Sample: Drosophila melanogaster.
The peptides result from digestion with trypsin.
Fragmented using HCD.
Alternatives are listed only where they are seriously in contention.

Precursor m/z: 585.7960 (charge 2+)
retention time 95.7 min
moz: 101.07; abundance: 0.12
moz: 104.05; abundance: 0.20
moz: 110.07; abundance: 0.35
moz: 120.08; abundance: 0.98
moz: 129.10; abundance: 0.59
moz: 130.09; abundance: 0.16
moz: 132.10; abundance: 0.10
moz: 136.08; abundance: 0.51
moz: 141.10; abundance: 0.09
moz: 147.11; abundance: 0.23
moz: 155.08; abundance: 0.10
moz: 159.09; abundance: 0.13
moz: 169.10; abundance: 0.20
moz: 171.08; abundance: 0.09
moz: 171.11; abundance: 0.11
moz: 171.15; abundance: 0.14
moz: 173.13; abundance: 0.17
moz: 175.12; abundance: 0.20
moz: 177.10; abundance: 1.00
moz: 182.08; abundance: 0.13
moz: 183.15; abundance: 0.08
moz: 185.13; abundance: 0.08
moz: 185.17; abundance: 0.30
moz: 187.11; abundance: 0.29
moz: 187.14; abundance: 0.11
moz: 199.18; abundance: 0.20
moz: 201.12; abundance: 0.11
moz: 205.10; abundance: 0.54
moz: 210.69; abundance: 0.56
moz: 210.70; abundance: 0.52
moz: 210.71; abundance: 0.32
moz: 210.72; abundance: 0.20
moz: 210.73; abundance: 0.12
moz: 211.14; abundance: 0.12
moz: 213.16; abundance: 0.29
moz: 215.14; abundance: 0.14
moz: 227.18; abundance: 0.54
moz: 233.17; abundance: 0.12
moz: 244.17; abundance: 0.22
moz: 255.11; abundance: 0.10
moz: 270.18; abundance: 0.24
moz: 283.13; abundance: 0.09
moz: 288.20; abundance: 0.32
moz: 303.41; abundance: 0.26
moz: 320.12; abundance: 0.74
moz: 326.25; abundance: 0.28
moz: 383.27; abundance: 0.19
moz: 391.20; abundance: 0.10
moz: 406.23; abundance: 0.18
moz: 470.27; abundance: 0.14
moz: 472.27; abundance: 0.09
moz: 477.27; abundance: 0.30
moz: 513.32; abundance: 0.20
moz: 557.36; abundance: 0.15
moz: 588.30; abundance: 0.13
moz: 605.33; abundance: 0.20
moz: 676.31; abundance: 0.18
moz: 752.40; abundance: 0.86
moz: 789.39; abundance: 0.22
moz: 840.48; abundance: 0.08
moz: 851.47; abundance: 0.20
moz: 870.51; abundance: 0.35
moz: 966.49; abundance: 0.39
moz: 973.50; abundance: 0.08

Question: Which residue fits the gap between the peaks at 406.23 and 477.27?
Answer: A gap of 71.04 fits alanine (A), residue mass 71.04.

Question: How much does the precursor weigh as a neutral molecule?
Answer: Using (m/z − 1.00728) × 2, the mass is 1169.577 Da.

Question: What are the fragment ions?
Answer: 101.07 (imm(Q)), 120.08 (imm(F)), 129.10 (y1-H2O), 130.09 (y1-NH3), 147.11 (y1), 177.10 (a2), 205.10 (b2), 320.12 (b3), 406.23 (y4), 477.27 (y5), 588.30 (y6-NH3), 605.33 (y6), 676.31 (b6-H2O), 752.40 (y7), 851.47 (y8), 966.49 (y9)

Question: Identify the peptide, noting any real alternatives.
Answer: GFDVFQAGTTK
Posterior probability: 99%

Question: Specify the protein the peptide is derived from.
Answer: RH47216p (CG10220, A1Z9W2), residues 97 to 107.

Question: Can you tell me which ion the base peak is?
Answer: The annotation at m/z 177.10 is a2, which stands for the first 2 residues (GF), charge 1+, minus CO.

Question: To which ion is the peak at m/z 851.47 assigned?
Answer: The ion at m/z 851.47 is y8, corresponding to the last 8 residues (VFQAGTTK), charge 1+.

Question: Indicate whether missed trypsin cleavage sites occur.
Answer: None.